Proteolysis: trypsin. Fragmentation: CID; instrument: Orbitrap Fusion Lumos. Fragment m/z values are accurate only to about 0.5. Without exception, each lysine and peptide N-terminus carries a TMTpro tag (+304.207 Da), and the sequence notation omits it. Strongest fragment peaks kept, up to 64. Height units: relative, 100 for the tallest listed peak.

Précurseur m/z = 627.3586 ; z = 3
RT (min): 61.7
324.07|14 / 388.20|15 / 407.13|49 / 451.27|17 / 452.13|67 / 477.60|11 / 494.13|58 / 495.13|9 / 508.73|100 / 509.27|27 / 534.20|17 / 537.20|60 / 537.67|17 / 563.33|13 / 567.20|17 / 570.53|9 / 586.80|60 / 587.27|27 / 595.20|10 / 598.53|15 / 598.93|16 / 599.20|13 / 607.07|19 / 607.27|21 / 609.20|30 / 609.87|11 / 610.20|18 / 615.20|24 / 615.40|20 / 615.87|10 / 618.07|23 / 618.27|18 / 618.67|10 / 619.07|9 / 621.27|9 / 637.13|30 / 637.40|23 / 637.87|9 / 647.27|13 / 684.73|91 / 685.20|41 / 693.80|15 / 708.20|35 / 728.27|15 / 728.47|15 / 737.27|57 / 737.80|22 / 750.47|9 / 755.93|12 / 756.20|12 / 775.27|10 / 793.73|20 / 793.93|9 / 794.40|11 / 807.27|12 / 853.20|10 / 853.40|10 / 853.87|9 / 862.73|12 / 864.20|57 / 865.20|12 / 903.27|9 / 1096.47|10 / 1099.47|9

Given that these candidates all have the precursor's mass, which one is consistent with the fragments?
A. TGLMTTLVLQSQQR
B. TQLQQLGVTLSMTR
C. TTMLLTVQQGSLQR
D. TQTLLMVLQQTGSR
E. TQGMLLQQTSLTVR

Candidate B: TQLQQLGVTLSMTR. How many b and y ions does each candidate match? 4 for A, 11 for B, 4 for C, 3 for D and 2 for E.

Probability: 99%
Peak annotations: 407.13: y3 +MTR | 494.13: y4 +S | 607.27: y5 +L | 708.20: y6 +T | 807.27: y7 +V | 864.20: y8 +G | 534.20: b2 +TQ | 647.27: b3 +L | 775.27: b4 +Q | 903.27: b5 +Q | 537.20: b7²⁺ +LG | 586.80: b8²⁺ +V | 637.13: b9²⁺ +T | 693.80: b10²⁺ +L | 737.27: b11²⁺ +S | 853.40: b13²⁺ +MT | 684.73: b10-H2O²⁺ | 495.13: y4 M+1 | 865.20: y8 M+1